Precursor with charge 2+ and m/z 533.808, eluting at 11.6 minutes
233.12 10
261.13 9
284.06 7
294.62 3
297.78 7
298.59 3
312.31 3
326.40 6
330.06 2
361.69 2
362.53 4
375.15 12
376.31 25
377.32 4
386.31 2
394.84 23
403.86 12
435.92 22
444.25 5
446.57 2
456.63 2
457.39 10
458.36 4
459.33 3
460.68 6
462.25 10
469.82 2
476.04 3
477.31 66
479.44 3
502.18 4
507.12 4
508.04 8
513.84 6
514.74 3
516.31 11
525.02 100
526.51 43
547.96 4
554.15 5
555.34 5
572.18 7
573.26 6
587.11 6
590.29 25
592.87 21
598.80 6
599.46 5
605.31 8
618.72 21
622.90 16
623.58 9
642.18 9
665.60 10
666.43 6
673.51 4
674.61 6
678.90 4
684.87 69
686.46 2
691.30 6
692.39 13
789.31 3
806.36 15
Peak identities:
376.31 → y(1)
477.31 → y(2)
605.31 → y(3)
692.39 → y(4)
806.36 → y(5)
403.86 → y(5)^2+
261.13 → b(2)
375.15 → b(3)
462.25 → b(4)
590.29 → b(5)
691.30 → b(6)
394.84 → y(5)-H2O^2+
444.25 → b(4)-H2O
572.18 → b(5)-H2O
233.12 → a(2)
525.02 → prec-H2O^2+
377.32 → y(1) iso1
Assignment: FLNSQTK(tmt)
Posterior probability: 0.99
Mods: a TMT 6/10/11-plex tag on K7; Molecular formula: C45[13C]4H80N11[15N]O14; Calculated monoisotopic mass: 1065.6021 Da; Backbone bonds with an ion: 5 of 6; From protein: Leucine-rich repeat-containing protein 47 (Lrrc47, Q505F5); Organism: Mus musculus; Observed mass: 1065.601 Da; Order not fixed by the main ion series: F1-L2

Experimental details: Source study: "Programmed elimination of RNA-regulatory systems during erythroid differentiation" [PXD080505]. Species in the dataset: Homo sapiens and Mus musculus. Experimental condition: material: sorted blood reticulocytes; method: TMT multiplexed, SPS-MS3 with FAIMS; fraction: BPRP fraction 05. The proteins were cleaved with trypsin. The spectra were recorded with CID fragmentation. Fragment tolerance: 0.5 m/z.